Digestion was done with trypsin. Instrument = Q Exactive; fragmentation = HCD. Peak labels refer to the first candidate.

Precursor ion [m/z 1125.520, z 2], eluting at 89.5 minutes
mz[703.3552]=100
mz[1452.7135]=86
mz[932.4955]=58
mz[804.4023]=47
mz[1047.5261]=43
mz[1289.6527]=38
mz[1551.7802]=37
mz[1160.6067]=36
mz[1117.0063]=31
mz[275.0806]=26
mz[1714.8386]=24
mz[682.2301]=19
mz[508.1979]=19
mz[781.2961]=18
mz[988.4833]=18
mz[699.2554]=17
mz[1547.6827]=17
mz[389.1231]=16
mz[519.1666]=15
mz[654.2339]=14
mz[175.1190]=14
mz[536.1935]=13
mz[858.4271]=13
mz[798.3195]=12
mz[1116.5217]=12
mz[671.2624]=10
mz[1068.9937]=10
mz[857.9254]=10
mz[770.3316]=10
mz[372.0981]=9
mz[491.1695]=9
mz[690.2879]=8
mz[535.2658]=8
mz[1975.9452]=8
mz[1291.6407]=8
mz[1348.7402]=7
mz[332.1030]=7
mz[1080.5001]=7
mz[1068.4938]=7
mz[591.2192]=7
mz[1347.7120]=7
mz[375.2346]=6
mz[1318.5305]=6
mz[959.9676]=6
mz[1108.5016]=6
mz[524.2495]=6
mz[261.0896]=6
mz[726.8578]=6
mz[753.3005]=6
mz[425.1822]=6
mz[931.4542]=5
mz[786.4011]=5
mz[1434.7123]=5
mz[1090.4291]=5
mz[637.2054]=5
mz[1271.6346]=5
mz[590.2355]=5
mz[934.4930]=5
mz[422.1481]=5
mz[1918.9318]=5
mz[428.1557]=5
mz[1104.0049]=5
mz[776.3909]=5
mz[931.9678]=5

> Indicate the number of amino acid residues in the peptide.
Residues: 19.

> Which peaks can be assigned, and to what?
175.1190 is y1 | 375.2346 is y3 | 535.2658 is y4 | 703.3552 is y6 | 804.4023 is y7 | 932.4955 is y8 | 1047.5261 is y9 | 1160.6067 is y10 | 1289.6527 is y11 | 1452.7135 is y12 | 726.8578 is y12^2 | 1551.7802 is y13 | 776.3909 is y13^2 | 1714.8386 is y14 | 857.9254 is y14^2 | 931.4542 is y15^2 | 1918.9318 is y16 | 959.9676 is y16^2 | 1975.9452 is y17 | 988.4833 is y17^2 | 1068.4938 is y18^2 | 275.0806 is b2 | 332.1030 is b3 | 389.1231 is b4 | 536.1935 is b5 | 699.2554 is b6 | 798.3195 is b7 | 1090.4291 is b9 | 1318.5305 is b11 | 1547.6827 is b13 | 786.4011 is y7-H2O | 1271.6346 is y11-H2O | 1434.7123 is y12-H2O | 372.0981 is b4-NH3 | 519.1666 is b5-NH3 | 682.2301 is b6-NH3 | 781.2961 is b7-NH3 | 508.1979 is a5 | 671.2624 is a6 | 770.3316 is a7 | 1116.5217 is parent-H2O^2 | 1117.0063 is parent-NH3^2 | 422.1481 is internal C[Carbamidomethyl]GGF | 425.1822 is internal GGFY | 858.4271 is y14^2 isotope | 1068.9937 is y18^2 isotope

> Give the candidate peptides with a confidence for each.
* NC[Carbamidomethyl]GGFYVYELDKTPAC[Carbamidomethyl]SLR - near certain

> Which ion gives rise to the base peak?
mz=703.3552; ion=y6; description=the last 6 residues (PACSLR), charge 1+

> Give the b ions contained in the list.
b2, b3, b4, b5, b6, b7, b9, b11 and b13.

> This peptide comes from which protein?
UMOD/GP2/OIT3-like D8C domain-containing protein (NEMVEDRAFT_v1g242253, A7S1S9), residues 266 to 284.

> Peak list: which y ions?
y1, y3, y4, y6, y7, y8, y9, y10, y11, y12, y13, y14, y15, y16, y17 and y18.